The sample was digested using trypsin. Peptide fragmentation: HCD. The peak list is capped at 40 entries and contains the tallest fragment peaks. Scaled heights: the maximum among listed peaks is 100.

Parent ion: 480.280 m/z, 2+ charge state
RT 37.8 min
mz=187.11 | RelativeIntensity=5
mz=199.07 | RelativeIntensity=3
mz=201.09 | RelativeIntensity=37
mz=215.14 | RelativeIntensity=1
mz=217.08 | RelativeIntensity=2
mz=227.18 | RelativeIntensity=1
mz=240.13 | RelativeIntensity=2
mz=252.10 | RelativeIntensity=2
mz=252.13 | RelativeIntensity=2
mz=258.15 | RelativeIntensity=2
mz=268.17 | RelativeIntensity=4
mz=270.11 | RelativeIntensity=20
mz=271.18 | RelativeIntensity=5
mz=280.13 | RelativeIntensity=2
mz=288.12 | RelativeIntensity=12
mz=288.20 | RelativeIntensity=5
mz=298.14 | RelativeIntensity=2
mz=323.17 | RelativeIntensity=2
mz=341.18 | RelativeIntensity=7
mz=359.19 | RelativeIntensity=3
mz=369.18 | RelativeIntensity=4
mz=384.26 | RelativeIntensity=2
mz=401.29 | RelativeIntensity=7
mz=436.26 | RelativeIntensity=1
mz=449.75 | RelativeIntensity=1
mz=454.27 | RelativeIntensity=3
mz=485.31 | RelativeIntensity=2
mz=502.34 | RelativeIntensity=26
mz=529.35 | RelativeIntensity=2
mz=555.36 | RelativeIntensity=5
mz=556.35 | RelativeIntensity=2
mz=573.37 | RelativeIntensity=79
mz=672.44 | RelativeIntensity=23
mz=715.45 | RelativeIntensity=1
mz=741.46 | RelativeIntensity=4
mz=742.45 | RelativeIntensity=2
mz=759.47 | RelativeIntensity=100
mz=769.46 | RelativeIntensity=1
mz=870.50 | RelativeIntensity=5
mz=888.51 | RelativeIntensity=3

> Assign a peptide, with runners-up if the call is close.
1. AESVATLLR: 99%

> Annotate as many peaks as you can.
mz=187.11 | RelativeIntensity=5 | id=int(SV)
mz=199.07 | RelativeIntensity=3 | id=int(ES-18)
mz=201.09 | RelativeIntensity=37 | id=b2
mz=215.14 | RelativeIntensity=1 | id=int(TL)
mz=217.08 | RelativeIntensity=2 | id=int(ES)
mz=227.18 | RelativeIntensity=1 | id=int(LL)
mz=240.13 | RelativeIntensity=2 | id=int(SVA-18)
mz=252.10 | RelativeIntensity=2 | id=?
mz=252.13 | RelativeIntensity=2 | id=?
mz=258.15 | RelativeIntensity=2 | id=int(SVA)
mz=268.17 | RelativeIntensity=4 | id=?
mz=270.11 | RelativeIntensity=20 | id=b3-18
mz=271.18 | RelativeIntensity=5 | id=y2-17
mz=280.13 | RelativeIntensity=2 | id=?
mz=288.12 | RelativeIntensity=12 | id=b3
mz=288.20 | RelativeIntensity=5 | id=y2
mz=298.14 | RelativeIntensity=2 | id=?
mz=323.17 | RelativeIntensity=2 | id=?
mz=341.18 | RelativeIntensity=7 | id=?
mz=359.19 | RelativeIntensity=3 | id=int(SVAT)
mz=369.18 | RelativeIntensity=4 | id=b4-18
mz=384.26 | RelativeIntensity=2 | id=y3-17
mz=401.29 | RelativeIntensity=7 | id=y3
mz=436.26 | RelativeIntensity=1 | id=?
mz=449.75 | RelativeIntensity=1 | id=?
mz=454.27 | RelativeIntensity=3 | id=?
mz=485.31 | RelativeIntensity=2 | id=y4-17
mz=502.34 | RelativeIntensity=26 | id=y4
mz=529.35 | RelativeIntensity=2 | id=?
mz=555.36 | RelativeIntensity=5 | id=y5-18
mz=556.35 | RelativeIntensity=2 | id=y5-17
mz=573.37 | RelativeIntensity=79 | id=y5
mz=672.44 | RelativeIntensity=23 | id=y6
mz=715.45 | RelativeIntensity=1 | id=?
mz=741.46 | RelativeIntensity=4 | id=y7-18
mz=742.45 | RelativeIntensity=2 | id=?
mz=759.47 | RelativeIntensity=100 | id=y7
mz=769.46 | RelativeIntensity=1 | id=?
mz=870.50 | RelativeIntensity=5 | id=y8-18
mz=888.51 | RelativeIntensity=3 | id=y8

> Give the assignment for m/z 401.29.
Ion: y3. m/z: 401.29. Corresponds to the last 3 residues (LLR), charge 1+.

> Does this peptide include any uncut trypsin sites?
Missed cleavages: none.

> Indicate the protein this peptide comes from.
OmpA family protein (CT1353, Q8KCR0), residues 167 to 175.